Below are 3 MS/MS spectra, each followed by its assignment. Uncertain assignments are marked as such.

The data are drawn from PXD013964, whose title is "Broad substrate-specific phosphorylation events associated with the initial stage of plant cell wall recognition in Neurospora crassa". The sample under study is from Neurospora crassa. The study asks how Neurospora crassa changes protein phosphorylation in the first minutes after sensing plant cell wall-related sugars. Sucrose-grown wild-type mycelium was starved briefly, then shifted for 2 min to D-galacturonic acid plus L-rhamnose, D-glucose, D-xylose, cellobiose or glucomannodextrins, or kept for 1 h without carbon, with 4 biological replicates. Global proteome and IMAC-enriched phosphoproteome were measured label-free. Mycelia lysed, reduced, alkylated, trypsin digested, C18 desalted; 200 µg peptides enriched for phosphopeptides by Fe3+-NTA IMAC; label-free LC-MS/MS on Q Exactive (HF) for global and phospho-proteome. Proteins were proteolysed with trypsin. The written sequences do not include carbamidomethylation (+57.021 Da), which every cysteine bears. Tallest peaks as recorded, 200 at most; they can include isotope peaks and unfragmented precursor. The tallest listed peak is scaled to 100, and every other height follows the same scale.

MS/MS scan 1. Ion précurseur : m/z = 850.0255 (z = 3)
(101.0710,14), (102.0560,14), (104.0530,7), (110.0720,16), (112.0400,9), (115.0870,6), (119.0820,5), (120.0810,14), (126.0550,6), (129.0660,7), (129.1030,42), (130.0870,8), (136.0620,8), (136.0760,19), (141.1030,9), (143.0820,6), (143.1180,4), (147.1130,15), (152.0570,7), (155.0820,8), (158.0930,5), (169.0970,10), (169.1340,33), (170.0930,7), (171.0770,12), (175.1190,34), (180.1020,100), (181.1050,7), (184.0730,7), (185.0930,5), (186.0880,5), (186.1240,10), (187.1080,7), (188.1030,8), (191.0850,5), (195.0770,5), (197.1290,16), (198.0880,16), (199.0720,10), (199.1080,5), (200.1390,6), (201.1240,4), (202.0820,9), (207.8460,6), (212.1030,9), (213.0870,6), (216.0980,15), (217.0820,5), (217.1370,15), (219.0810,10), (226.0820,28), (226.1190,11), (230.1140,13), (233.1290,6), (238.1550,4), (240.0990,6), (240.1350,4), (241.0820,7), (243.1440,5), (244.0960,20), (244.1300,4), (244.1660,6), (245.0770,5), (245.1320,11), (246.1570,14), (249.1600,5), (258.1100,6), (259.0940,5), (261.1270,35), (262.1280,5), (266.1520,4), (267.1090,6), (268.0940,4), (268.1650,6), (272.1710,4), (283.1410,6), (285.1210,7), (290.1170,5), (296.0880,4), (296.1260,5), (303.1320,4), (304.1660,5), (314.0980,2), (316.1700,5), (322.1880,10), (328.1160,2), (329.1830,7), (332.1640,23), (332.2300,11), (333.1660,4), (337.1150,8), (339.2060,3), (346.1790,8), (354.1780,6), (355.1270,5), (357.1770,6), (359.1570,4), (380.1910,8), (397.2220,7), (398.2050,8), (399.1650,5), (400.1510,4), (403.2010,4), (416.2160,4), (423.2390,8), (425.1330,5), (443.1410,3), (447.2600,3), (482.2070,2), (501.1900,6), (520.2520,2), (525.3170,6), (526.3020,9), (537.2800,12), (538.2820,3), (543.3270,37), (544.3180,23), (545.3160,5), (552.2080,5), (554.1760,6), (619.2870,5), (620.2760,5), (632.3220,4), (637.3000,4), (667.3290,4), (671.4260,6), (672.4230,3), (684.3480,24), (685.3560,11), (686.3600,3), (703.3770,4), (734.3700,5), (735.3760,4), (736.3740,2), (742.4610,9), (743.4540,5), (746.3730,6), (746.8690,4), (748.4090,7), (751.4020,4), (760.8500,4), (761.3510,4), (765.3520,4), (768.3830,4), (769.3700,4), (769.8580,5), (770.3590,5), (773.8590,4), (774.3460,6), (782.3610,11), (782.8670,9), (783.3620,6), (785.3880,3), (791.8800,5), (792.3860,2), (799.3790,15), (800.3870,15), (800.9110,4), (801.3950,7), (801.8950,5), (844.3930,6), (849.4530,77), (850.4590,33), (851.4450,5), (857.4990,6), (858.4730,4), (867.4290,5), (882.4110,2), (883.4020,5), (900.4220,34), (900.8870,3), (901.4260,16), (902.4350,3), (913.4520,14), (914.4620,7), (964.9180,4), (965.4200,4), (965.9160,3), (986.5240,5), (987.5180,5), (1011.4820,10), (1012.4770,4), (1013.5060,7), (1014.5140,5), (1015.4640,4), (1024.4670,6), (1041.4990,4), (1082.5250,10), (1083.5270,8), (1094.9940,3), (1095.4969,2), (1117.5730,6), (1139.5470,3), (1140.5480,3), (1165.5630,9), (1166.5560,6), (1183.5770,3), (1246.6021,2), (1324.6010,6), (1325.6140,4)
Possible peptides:
* LM[+15.9949]AATQEES[+79.9663]DEEMEDAKPNGKK selected as M+1 (prob. 60%)
* LM[+15.9949]AAT[+79.9663]QEESDEEMEDAKPNGKK selected as M+1 (prob. 30%)
Localization is not certain.
Explained peaks (top candidate): 129.10 [y1-H2O]; 543.33 [y5]; 261.13 [b2]; 332.16 [b3]; 197.13 [b2-CH4SO]; 147.11 [y1]; 101.07 [imm Q]; 102.06 [imm E]; 332.23 [y3]; 526.30 [y5-NH3]; 742.46 [y7]; 130.09 [y1-NH3]; 104.05 [imm M]; 268.17 [b3-CH4SO]; 233.13 [a2]; 1117.57 [y10]; 857.50 [y8]; 671.43 [y6]; 262.13 [b2 isotope]; 986.52 [y9]; 304.17 [a3]; 761.35 [b7]; 403.20 [b4]; 272.17 [y5++]; 333.17 [b3 isotope]; 1094.99 [y20-H3PO4++]; 339.21 [b4-CH4SO]; 1246.60 [y11]; 1095.50 [y20-H3PO4++ isotope]

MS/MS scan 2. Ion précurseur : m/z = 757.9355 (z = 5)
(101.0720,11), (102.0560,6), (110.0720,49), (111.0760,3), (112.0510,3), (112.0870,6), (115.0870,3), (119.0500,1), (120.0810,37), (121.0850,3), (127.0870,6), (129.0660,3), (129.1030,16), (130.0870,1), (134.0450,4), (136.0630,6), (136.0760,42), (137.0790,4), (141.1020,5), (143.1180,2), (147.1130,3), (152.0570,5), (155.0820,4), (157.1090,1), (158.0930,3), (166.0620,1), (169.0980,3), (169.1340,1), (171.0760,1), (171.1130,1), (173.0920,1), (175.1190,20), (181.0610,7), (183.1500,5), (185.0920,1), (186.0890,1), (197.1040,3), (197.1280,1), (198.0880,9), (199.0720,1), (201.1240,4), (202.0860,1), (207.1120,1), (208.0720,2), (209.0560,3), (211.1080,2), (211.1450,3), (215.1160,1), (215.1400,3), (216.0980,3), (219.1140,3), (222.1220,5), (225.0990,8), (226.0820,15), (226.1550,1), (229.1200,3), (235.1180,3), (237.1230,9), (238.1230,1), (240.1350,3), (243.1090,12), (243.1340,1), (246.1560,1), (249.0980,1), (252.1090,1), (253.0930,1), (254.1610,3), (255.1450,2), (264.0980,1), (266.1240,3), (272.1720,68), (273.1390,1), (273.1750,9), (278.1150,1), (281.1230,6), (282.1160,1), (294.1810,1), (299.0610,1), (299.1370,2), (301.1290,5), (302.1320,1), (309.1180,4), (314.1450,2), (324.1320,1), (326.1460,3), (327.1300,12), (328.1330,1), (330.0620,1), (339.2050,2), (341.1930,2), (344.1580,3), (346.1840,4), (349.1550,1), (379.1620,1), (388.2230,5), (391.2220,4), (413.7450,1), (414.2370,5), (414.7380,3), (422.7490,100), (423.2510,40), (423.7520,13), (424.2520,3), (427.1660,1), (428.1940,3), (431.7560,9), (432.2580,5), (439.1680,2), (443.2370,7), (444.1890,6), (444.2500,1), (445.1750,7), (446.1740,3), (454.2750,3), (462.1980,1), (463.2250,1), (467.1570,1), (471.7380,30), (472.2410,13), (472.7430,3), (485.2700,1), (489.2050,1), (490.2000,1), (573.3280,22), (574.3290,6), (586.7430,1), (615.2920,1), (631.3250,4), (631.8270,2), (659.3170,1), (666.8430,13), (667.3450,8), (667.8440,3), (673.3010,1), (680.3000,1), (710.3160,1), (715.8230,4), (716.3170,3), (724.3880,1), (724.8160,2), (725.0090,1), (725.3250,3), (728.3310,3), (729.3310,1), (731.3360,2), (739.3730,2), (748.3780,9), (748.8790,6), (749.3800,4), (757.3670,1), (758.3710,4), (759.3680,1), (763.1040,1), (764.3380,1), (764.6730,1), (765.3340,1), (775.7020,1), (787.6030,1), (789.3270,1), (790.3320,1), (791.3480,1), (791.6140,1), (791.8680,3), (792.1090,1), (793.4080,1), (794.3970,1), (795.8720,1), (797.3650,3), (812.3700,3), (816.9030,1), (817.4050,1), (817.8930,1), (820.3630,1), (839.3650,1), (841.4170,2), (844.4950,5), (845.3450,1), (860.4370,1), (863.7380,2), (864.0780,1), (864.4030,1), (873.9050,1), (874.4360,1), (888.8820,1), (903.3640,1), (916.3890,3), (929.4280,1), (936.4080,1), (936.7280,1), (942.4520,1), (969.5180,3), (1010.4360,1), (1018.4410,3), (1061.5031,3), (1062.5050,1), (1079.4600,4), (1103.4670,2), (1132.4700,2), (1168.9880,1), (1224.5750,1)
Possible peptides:
* QNTYNQNAYHQNAYTQNHYASGSADPHRLS[+79.9663]PR selected as M+2 (prob. 80%)
* something unlisted (prob. 20%)
Explained peaks: 422.75 [y7-H3PO4++]; 272.17 [y2]; 110.07 [imm H]; 136.08 [imm Y]; 423.25 [y7-H3PO4++ isotope]; 471.74 [y7++]; 175.12 [y1]; 226.08 [b2-NH3]; 423.75 [y7-H3PO4++ 2nd isotope]; 472.24 [y7++ isotope]; 666.84 [y13-H3PO4++]; 243.11 [b2]; 327.13 [b3-NH3]; 101.07 [a1]; 748.38 [y14-H3PO4++]; 273.18 [y2 isotope]; 198.09 [internal NT-H2O]; 225.10 [b2-H2O]; 667.35 [y13-H3PO4++ isotope]; 112.09 [imm R-NH3]; 748.88 [y14-H3PO4++ isotope]; 301.13 [internal YH]; 844.50 [y7-H3PO4]; 391.22 [internal PHR]; 137.08 [imm Y isotope]; 631.33 [y12-H3PO4++]; 1079.46 [b9-H2O]; 715.82 [y13++]; 749.38 [y14-H3PO4++ 2nd isotope]; 158.09 [y1-NH3]; 472.74 [y7++ 2nd isotope]; 254.16 [y2-H2O]; 326.15 [b3-H2O]; 1018.44 [b17-H2O++]; 667.84 [y13-H3PO4++ 2nd isotope]; 454.28 [y4-H3PO4]; 344.16 [b3]; 266.12 [internal HQ]; 797.37 [y14++]; 216.10 [internal NT]; 235.12 [internal PH]; 424.25 [y7-H3PO4++ 3rd isotope]; 916.39 [b8-H2O]; 111.08 [imm H isotope]; 631.83 [y12-H3PO4++ isotope]; 439.17 [y3]; 255.15 [y2-NH3]; 314.15 [internal QNA]; 341.19 [y3-H3PO4]; 942.45 [y7]; 489.21 [b4-H2O]; 816.90 [y15-H3PO4++]; 186.09 [internal NA]; 765.33 [b13-H2O++]; 157.11 [y1-H2O]; 845.35 [b7-H2O]; 1168.99 [b19-NH3++]; 215.12 [a2]; 252.11 [internal NH]; 490.20 [b4-NH3]; 817.41 [y15-H3PO4++ isotope]; 328.13 [b3-NH3 isotope]; 302.13 [internal YH isotope]; 379.16 [internal NTY]; 680.30 [y12++]; 278.12 [internal YN]; 463.23 [y7-NH3++]

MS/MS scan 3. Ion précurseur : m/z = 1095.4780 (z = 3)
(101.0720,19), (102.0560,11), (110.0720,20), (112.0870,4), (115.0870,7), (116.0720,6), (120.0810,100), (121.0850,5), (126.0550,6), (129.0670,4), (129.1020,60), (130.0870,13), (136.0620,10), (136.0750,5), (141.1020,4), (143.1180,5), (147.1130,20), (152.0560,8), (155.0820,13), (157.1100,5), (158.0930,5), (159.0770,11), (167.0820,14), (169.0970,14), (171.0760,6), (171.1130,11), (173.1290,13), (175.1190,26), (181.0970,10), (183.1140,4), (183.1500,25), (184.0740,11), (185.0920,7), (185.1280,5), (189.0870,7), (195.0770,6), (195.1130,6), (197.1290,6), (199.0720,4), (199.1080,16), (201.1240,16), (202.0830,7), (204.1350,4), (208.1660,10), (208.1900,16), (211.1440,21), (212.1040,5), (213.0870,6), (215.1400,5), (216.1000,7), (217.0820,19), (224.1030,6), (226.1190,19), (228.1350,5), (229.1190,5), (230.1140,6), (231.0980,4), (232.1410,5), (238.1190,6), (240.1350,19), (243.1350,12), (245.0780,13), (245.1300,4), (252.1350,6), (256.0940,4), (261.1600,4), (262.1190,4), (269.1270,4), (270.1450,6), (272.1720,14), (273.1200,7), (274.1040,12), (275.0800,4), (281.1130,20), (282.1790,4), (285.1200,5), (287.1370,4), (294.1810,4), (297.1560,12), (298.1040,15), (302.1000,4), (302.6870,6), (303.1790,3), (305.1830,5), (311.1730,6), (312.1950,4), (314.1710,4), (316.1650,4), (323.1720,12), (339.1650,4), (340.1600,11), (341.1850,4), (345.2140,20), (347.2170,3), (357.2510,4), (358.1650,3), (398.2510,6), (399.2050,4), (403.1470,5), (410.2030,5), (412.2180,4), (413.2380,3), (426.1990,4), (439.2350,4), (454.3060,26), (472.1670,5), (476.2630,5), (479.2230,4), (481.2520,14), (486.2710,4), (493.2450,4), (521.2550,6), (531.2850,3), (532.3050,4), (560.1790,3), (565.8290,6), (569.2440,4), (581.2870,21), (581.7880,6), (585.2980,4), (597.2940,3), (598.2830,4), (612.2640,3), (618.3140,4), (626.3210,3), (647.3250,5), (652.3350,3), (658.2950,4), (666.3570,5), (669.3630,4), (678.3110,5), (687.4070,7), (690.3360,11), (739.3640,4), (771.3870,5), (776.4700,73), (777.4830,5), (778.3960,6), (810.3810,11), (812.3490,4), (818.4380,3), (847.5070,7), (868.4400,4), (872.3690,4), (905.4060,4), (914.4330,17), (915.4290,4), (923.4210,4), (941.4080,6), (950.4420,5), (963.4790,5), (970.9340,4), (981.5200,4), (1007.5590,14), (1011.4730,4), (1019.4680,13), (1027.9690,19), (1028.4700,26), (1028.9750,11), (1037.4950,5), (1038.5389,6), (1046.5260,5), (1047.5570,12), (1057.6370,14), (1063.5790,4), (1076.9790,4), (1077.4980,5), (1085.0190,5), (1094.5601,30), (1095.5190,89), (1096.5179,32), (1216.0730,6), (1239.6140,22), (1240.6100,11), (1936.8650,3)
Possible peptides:
* SETGDETQGLLPLTTGDEGHQS[+79.9663]GDKESESAK selected as M+1 (prob. 85%)
* something unlisted (prob. 15%)
Modifications: phosphorylation on S22
Calculated monoisotopic mass: 3282.4049 Da
Cleavages seen: 6 of 30
Order not fixed by the main ion series: S1-E2, T3-S22, G23-D24, K25-E26, S27-E28, S29-A30
Explained peaks: 129.10 [y1-H2O]; 1028.47 [y20-H3PO4++ isotope]; 147.11 [y1]; 110.07 [imm H]; 217.08 [b2]; 1027.97 [y20-H3PO4++]; 101.07 [imm Q]; 201.12 [y2-NH3]; 130.09 [y1-NH3]; 1019.47 [y10-H3PO4]; 102.06 [imm E]; 1028.98 [y20-H3PO4++ 2nd isotope]; 189.09 [a2]; 778.40 [y7]; 521.26 [y5]; 950.44 [y9]; 472.17 [b5-H2O]; 305.18 [y3]; 199.07 [b2-H2O]; 872.37 [y17-H3PO4++]